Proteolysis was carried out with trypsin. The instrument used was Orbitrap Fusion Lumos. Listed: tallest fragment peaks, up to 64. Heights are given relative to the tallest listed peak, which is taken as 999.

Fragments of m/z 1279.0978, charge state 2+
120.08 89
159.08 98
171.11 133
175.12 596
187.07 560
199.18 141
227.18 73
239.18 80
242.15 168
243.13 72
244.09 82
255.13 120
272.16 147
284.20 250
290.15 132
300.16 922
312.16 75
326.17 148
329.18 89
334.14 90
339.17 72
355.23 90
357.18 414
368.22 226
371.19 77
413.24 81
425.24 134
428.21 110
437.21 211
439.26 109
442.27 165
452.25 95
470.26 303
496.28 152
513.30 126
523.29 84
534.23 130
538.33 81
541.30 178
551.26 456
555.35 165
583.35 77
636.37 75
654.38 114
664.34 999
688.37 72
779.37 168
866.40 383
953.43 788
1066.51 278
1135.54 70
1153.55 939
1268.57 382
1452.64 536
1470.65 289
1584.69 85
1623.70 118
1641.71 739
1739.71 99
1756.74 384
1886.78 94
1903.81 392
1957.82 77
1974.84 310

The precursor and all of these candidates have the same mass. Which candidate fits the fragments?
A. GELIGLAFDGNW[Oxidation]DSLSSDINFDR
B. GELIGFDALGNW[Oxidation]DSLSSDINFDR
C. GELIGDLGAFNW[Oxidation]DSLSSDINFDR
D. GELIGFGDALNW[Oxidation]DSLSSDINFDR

GELIGLAFDGNW[Oxidation]DSLSSDINFDR, candidate A.

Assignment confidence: highly likely, 90%
Labelled peaks:
175.12	y1 +R
290.15	y2 +D
437.21	y3 +F
551.26	y4 +N
664.34	y5 +I
779.37	y6 +D
866.40	y7 +S
953.43	y8 +S
1066.51	y9 +L
1153.55	y10 +S
1268.57	y11 +D
1470.65	y12 +W[Oxidation]
1584.69	y13 +N
1641.71	y14 +G
1756.74	y15 +D
1903.81	y16 +F
1974.84	y17 +A
187.07	b2 +GE
300.16	b3 +L
413.24	b4 +I
470.26	b5 +G
583.35	b6 +L
654.38	b7 +A
534.23	y4-NH3
1135.54	y10-H2O
1452.64	y12-H2O
1623.70	y14-H2O
1739.71	y15-NH3
1886.78	y16-NH3
1957.82	y17-NH3
452.25	b5-H2O
636.37	b7-H2O
159.08	a2
272.16	a3
442.27	a5
555.35	a6
171.11	internal-IG
199.18	internal-LI-CO
227.18	internal-LI
242.15	internal-GLA
243.13	internal-EL
284.20	internal-LIG
334.14	internal-AFD
355.23	internal-IGLA
120.08	F immonium